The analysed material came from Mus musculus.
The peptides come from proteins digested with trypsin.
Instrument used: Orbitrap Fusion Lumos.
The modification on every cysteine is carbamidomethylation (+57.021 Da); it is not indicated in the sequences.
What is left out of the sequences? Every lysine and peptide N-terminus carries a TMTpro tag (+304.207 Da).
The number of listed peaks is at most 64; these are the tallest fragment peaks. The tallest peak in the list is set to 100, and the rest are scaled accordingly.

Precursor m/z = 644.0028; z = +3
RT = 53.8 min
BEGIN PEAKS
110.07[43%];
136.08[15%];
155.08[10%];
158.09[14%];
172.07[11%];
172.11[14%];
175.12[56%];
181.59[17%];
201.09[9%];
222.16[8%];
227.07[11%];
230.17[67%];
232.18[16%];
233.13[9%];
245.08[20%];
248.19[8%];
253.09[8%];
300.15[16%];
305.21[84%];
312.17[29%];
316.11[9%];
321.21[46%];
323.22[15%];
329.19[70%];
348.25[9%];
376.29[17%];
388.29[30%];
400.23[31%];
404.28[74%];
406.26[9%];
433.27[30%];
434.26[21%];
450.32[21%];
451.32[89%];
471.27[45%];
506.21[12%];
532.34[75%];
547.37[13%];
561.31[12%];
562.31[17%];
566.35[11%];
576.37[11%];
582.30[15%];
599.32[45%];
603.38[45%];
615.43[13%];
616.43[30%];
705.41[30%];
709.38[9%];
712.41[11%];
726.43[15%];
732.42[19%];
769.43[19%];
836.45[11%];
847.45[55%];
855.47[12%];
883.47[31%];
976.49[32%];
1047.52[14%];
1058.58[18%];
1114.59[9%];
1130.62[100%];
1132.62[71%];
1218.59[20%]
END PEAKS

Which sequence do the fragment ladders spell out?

Taking the precursor at m/z 644.0028 with its charge of 3+, we get a neutral mass of 1928.987 Da.

The y series goes from the C-terminus, and its starting value is water plus a proton (19.018):
y1 175.12: +156.10 = R
y3 329.19: +154.07 = perhaps G + P (order unknown)
y4 400.23: +71.04 = A
y5 471.27: +71.04 = A
y6 599.32: +128.05 = Q
y7 712.41: +113.09 = L/I
y8 769.43: +57.02 = G
y9 883.47: +114.04 = N
The whole peptide (MH+) lies 1046.52 above the last y ion, matching residues not identified by this step

b series, N-terminal residue first, counted from a proton (1.007):
b1 404.28: +403.27 = V with the terminal +304.21
b2 532.34: +128.06 = Q
b3 603.38: +71.04 = A
b4 732.42: +129.04 = E
b5 847.45: +115.03 = D
b6 976.49: +129.04 = E
b7 1047.52: +71.03 = A
b9 1218.59: +171.07 = perhaps G + N (order unknown)

That gives VQAEDEANGLQAA[gap 154.07]R; these steps do not settle the rest. I and L are not distinguished.

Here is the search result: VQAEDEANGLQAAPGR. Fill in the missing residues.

PG accounts for the 154.07 gap (calc. 154.074).
The peptide's calculated mass is 1928.988 Da.

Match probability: 0.99
Labelled peaks: tag ion 305.21; b2 532.34; b1 404.28; y3 329.19; y1 175.12; b5 847.45; b3 603.38; y5 471.27; y6 599.32; b6 976.49; y4 400.23; y9 883.47; y3-NH3 312.17; ED internal 245.08; b9 1218.59; b4 732.42; y8 769.43; a1 376.29; y6-NH3 582.30; y1-NH3 158.09; b7 1047.52; ED-H2O internal 227.07; y7 712.41; NG internal 172.07; PG internal 155.08; AED internal 316.11; AE internal 201.09